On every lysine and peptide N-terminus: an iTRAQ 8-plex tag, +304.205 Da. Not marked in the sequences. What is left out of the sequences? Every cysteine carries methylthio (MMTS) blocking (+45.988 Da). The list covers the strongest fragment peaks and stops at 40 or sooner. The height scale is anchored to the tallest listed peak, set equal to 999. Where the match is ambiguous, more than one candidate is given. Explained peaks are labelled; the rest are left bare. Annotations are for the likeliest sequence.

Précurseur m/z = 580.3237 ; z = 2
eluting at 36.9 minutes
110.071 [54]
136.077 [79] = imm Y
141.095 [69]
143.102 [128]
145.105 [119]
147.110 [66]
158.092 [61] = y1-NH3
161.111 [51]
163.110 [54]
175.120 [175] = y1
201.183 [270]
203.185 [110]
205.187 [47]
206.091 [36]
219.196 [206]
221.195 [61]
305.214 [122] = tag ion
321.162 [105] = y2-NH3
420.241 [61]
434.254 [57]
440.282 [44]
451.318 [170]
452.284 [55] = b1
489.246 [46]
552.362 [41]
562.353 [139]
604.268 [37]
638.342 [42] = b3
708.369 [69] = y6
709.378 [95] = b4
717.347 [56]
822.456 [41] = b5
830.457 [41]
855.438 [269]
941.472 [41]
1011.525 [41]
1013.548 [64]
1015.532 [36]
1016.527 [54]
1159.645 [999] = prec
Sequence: FEGAIYR - highly likely
PTMs: only the fixed ones
Elemental formula: C47[13C]7H82N13[15N]O14
Calculated mass: 1158.6340 Da
Precursor mass error: -1.0 ppm
Cleavages seen: 5 of 6
Protein match: Trifunctional purine biosynthetic protein adenosine-3 (GART, P22102)
Position in protein: 412-418
Organism: Homo sapiens
Residues the ladder does not order: E2-G3

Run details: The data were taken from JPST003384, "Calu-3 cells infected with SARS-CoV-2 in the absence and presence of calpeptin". The sample analysed here came from Homo sapiens. Sample conditions: strain: Calu-3; material: cells. Proteolysis was carried out with trypsin. The instrument used was TripleTOF 5600.